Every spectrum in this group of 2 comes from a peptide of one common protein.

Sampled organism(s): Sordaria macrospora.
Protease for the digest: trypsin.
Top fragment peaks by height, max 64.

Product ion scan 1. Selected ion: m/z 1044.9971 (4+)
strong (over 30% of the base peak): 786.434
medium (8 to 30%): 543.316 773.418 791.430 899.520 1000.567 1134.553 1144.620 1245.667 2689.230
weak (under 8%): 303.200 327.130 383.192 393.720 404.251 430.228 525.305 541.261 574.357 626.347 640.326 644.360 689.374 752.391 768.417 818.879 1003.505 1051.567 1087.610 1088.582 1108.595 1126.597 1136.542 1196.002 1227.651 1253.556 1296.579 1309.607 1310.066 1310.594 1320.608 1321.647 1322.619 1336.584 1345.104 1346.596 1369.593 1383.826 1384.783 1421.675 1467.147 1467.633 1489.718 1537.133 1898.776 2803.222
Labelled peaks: y3 +GVK 303.200, y4 +T 404.251, y6 +AV 574.357, y7 +D 689.374, y8 +P 786.434, y8++ 393.720, y9 +L 899.520, y10 +T 1000.567, y11 +S 1087.610, y12 +G 1144.620, y13 +T 1245.667, y25++ 1321.647, b4 430.228, b5 +I 543.316, b6 +T 644.360, b7 +F 791.430, b9 +PD 1003.505, b10 +M 1134.553, b11 +W 1320.608, b12 +T 1421.675, b14++ +NT 818.879, b22++ 1309.607, b23 +A 2689.230, b23++ 1345.104, b24 +N 2803.222, y8-H2O 768.417, y12-H2O 1126.597, y13-H2O 1227.651, b5-H2O 525.305, b6-H2O 626.347, b7-H2O 773.418, b23-NH3++ 1336.584, internal-PDAV 383.192, internal-PDAVTG 541.261
Candidates, best first: {"ATEKITFPDMWTNTC[Carbamidomethyl]C[Carbamidomethyl]SHPLNLANETGSTLPDAVTGVK": "99%"}

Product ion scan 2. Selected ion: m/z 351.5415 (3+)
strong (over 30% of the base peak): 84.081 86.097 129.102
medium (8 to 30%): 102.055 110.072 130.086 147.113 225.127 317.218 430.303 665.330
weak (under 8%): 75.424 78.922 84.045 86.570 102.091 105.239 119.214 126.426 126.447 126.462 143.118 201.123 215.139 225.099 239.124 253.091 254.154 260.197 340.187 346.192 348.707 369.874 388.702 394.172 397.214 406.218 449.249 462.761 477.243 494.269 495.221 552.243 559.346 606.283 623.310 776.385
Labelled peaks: y1 +K 147.113, y2 +I 260.197, y3 +G 317.218, y4 +L 430.303, y5 +E 559.346, y6++ +H 348.707, y7++ +D 406.218, y8++ +L 462.761, b4 494.269, b5 +E 623.310, b7++ +LG 397.214, y1-H2O 129.102, y1-NH3 130.086, b3-NH3 340.187, b4-NH3 477.243, b4-NH3++ 239.124, b5-NH3 606.283, b7-NH3++ 388.702, internal-DH-CO 225.099, internal-DH 253.091, internal-LDHE 495.221, imm(E-H2O) 84.045, imm(K-NH3) 84.081, imm(L/I) 86.097, imm(E) 102.055, imm(H) 110.072
Candidates, best first: {"KLDHELGIK": "99%"}

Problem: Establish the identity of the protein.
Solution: isopentenyl-diphosphate Delta-isomerase (SMACR_04800, A0A8S9A3L4).

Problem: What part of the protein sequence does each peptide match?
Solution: ATEKITFPDMWTNTCCSHPLNLANETGSTLPDAVTGVK (97-134), KLDHELGIK (140-148).

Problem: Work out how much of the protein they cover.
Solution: 18% (47 of 256 residues).